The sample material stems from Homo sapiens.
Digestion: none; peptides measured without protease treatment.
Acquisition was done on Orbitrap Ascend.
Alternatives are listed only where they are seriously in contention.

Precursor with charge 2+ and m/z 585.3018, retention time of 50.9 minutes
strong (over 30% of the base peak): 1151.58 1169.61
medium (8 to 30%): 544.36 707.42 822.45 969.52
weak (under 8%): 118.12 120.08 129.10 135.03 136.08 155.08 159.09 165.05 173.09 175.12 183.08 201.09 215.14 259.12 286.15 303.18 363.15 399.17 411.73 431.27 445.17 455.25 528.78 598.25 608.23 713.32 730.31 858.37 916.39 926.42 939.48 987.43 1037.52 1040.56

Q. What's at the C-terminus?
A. Arginine (R)

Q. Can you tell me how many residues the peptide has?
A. Peptide length = 9 residues.

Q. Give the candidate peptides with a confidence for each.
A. EAFDYIKQR, very strong, 99%

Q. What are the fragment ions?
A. 120.08 -> Imm-F | 136.08 -> Imm-Y | 173.09 -> a2 | 175.12 -> y1 | 183.08 -> b2-H2O | 201.09 -> b2 | 286.15 -> y2-NH3 | 303.18 -> y2 | 411.73 -> y6++ | 431.27 -> y3 | 445.17 -> b4-H2O | 544.36 -> y4 | 608.23 -> b5-H2O | 707.42 -> y5 | 822.45 -> y6 | 969.52 -> y7 | 1040.56 -> y8

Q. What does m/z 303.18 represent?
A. m/z 303.18 = y2; the last 2 residues (QR), charge 1+.

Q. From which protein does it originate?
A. Dual specificity protein phosphatase 5 (DUSP5, Q16690), residues 288 to 296.

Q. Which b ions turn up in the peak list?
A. b2.

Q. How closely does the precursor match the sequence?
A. We calculate m/z 585.3011, so the error is +1.2 ppm.